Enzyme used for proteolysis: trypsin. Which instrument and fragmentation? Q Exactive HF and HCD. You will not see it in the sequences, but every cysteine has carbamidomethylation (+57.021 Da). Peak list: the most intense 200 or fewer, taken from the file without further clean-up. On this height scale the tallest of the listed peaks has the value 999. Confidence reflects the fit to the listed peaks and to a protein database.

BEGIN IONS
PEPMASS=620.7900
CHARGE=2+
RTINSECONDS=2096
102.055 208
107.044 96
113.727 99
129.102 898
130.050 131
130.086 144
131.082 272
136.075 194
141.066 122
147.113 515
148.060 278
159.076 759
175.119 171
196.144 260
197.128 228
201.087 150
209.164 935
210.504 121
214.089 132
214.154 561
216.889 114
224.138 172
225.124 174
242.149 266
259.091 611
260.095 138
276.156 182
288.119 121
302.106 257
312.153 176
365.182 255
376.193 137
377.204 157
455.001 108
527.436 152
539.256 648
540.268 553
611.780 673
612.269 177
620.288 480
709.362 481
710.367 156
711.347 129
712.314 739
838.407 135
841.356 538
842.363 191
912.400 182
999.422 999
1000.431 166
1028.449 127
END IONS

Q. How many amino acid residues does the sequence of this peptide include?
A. Residue count: 11.

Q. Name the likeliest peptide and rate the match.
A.
#1 QLSAEGN[+0.9840]YTEK - 0.98

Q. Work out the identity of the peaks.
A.
- 999.422: y9
- 129.102: y1-H2O
- 159.076: int(SA)
- 712.314: y6
- 611.780: parent-H2O^2+
- 214.154: a2
- 540.268: y4
- 841.356: y7
- 147.113: y1
- 131.082: int(SA-CO)
- 242.149: b2
- 102.055: Imm-E
- 136.075: Imm-Y
- 842.363: y7 iso1
- 276.156: y2
- 912.400: y8
- 612.269: parent-NH3^2+
- 312.153: b3-NH3
- 225.124: b2-NH3
- 224.138: b2-H2O
- 1000.431: y9 iso1
- 377.204: y3
- 201.087: int(AE)
- 130.086: y1-NH3
- 141.066: int(SA-H2O)
- 288.119: int(SAE)

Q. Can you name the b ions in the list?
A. b2.